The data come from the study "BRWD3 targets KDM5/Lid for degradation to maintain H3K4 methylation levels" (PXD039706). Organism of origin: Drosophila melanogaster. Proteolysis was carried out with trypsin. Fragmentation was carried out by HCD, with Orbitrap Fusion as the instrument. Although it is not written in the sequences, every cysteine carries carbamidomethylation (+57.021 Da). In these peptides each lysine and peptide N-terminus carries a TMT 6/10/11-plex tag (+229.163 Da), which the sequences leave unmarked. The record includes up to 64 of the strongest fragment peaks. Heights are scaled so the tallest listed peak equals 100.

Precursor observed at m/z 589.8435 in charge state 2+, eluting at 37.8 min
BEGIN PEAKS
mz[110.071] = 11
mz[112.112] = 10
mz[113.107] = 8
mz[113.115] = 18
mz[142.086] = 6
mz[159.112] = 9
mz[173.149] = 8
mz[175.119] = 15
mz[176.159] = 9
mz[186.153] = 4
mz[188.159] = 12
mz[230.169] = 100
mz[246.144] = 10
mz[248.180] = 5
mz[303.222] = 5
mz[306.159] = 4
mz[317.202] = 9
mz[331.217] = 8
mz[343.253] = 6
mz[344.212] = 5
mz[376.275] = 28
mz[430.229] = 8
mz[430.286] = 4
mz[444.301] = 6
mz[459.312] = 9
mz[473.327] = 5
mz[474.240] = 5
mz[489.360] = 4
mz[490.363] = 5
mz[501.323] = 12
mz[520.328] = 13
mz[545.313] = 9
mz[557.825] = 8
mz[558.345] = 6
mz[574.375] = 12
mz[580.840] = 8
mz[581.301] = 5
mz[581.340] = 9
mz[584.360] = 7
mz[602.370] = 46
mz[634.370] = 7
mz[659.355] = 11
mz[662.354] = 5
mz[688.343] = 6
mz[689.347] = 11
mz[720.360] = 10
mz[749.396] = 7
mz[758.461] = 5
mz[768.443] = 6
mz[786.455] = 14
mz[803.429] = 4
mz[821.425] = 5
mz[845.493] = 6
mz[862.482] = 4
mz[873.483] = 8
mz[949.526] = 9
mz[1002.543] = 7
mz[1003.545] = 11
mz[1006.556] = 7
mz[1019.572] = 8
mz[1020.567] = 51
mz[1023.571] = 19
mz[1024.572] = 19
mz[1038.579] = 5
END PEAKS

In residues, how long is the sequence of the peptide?
7 residues long.

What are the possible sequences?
{"SLN[+0.9840]NGSK": "probable"}

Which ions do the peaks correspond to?
376.275 is y(1) | 520.328 is y(3) | 634.370 is y(4) | 749.396 is y(5) | 862.482 is y(6) | 317.202 is b(1) | 430.286 is b(2) | 545.313 is b(3) | 659.355 is b(4) | 580.840 is precursor-H2O(2+) | 230.169 is intact tag | 581.340 is precursor-H2O(2+) iso1